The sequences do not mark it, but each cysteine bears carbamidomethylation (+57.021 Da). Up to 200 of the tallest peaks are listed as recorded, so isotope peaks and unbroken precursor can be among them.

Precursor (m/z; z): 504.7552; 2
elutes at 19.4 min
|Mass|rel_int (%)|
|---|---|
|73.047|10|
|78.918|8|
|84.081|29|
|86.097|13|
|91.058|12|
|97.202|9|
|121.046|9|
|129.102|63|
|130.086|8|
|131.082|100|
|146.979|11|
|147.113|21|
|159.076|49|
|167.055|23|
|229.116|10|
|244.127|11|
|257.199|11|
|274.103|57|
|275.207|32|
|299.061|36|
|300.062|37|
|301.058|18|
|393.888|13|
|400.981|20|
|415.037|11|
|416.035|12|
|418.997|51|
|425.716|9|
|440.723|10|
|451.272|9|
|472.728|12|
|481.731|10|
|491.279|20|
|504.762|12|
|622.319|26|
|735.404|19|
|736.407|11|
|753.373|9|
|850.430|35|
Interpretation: SADLMTDKK
How sure: 99%
Other possibilities: none
Modifications: none
Elemental formula: C41H73N11O16S
Calculated mass: 1007.4957 Da
Precursor mass error: +0.1 ppm
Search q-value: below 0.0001
Protein: Large ribosomal subunit protein uL23 (rplW, A0ABM5M3R8)
Protein positions: 17-25
Precursor neutral mass: 1007.496 Da
Fragment matches: immonium K-17 84.081 | immonium L/I 86.097 | y1-18 129.102 | y1-17 130.086 | a2 131.082 | y1 147.113 | b2 159.076 | internal DL 229.116 | internal DK 244.127 | y2-18 257.199 | b3 274.103 | y2 275.207 | y7(2+) 425.716 | y4 491.279 | y5 622.319 | y6 735.404 | y6 iso1 736.407 | y7 850.430

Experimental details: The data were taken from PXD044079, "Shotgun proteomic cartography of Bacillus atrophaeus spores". The sample derives from Bacillus atrophaeus ATCC 9372. Sample conditions: strain: ATCC 9372; material: spores; extract: SDS-PAGE single band, trypsin digest. Proteolytic enzyme: trypsin. Recorded on Q Exactive HF.